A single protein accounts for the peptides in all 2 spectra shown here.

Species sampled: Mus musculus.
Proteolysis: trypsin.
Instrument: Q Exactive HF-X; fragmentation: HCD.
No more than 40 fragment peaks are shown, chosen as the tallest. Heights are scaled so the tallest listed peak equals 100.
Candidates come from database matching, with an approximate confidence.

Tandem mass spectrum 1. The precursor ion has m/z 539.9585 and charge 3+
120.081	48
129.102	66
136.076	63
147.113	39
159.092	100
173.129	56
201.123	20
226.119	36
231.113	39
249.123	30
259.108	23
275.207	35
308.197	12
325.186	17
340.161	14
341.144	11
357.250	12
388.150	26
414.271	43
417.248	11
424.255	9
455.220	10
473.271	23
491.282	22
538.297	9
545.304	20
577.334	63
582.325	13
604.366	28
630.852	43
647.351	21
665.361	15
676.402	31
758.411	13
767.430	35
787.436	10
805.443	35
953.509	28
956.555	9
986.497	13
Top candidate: QGATPPIWYLTDKK (99%)
Assignments:
| m/z | ion |
|---|---|
| 129.102 | y1-H2O |
| 136.076 | immonium Y |
| 147.113 | y1 |
| 159.092 | immonium W |
| 275.207 | y2 |
| 308.197 | int(PPI) |
| 340.161 | b4-H2O |
| 341.144 | b4-NH3 |
| 455.220 | b5 |
| 473.271 | y4-H2O |
| 491.282 | y4 |
| 582.325 | y9(2+) |
| 604.366 | y5 |
| 630.852 | y10(2+) |
| 647.351 | b7-H2O |
| 665.361 | b7 |
| 767.430 | y6 |
| 953.509 | y7 |

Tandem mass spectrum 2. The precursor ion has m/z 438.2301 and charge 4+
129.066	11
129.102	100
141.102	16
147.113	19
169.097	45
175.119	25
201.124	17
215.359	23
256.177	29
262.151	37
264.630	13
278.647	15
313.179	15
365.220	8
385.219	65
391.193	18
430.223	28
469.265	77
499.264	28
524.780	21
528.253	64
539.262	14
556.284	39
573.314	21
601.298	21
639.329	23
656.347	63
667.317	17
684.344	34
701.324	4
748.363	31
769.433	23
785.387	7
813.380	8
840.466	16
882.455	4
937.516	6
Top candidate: RVENGQEPAIKHESR (99%)
Assignments:
| m/z | ion |
|---|---|
| 141.102 | int(PA-CO) |
| 169.097 | int(PA) |
| 175.119 | y1 |
| 256.177 | b2 |
| 262.151 | y2 |
| 264.630 | y4(2+) |
| 278.647 | b5(2+) |
| 313.179 | y8(3+) |
| 385.219 | b3 |
| 391.193 | y3 |
| 469.265 | y8(2+) |
| 499.264 | b4 |
| 524.780 | y9-H2O(2+) |
| 528.253 | y4 |
| 539.262 | b5-NH3 |
| 556.284 | b5 |
| 656.347 | y5 |
| 667.317 | b6-NH3 |
| 684.344 | b6 |
| 769.433 | y6 |
| 785.387 | a7 |
| 813.380 | b7 |
| 840.466 | y7 |
| 937.516 | y8 |

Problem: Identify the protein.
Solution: Double-stranded RNA-specific adenosine deaminase (Adar, Q99MU3).

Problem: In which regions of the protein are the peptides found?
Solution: QGATPPIWYLTDKK (299-312), RVENGQEPAIKHESR (361-375).

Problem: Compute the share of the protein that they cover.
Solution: A total of 29 of 1178 residues (2%).